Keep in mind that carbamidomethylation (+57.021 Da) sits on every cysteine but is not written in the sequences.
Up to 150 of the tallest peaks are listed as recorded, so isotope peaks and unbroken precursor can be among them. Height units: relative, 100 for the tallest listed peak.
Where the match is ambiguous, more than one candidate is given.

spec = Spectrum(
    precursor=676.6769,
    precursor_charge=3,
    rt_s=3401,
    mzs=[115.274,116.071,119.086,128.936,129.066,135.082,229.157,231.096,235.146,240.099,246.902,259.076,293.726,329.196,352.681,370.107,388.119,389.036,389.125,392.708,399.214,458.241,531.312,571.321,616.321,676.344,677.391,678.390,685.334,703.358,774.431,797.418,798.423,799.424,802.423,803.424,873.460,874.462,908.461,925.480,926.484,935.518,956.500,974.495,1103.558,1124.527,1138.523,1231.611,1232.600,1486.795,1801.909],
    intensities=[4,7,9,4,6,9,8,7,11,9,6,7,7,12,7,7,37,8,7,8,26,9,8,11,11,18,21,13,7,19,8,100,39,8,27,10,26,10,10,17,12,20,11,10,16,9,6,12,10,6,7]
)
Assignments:
- y3 +GPR, 329.196
- y4 +E, 458.241
- y5 +L, 571.321
- y7 +PE, 797.418
- y7^2, 399.214
- y8 +Q, 925.480
- b4, 616.321
- b5 +S, 703.358
- b6 +V, 802.423
- b7 +A, 873.460
- b8 +T, 974.495
- b9 +E, 1103.558
- b10 +Q, 1231.611
- y8-NH3, 908.461
- b5-H2O, 685.334
- b6-H2O^2, 392.708
- b8-H2O, 956.500
- a6, 774.431
- internal TE, 231.096
- y7 iso1, 798.423
- y7 iso2, 799.424
- b6 iso1, 803.424
- b7 iso1, 874.462
- y8 iso1, 926.484
Rank 1: RW[Dioxidation]QLSVATEQPELEGPR
Chance of being right: 85%
Could also be: something unlisted, probability 15%
Explained intensity: 61%; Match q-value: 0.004; Protein: Nucleolar RNA helicase 2 (DDX21, Q9NR30); Residues: 702-718; Species: Homo sapiens

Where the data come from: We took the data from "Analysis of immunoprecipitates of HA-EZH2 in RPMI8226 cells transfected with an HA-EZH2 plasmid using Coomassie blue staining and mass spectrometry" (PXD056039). Material from Homo sapiens was analysed. Conditions of this sample: strain: RPMI8226; material: myeloma cell line immunoprecipitate; genotype: transfected with HA-EZH2 plasmid; treatment: anti-HA immunoprecipitation (bait HA-EZH2); extract: anti-HA immunoprecipitate, SDS-PAGE gel band, trypsin digest. The sample was digested using trypsin. Instrument: LTQ Orbitrap (fragmentation by HCD).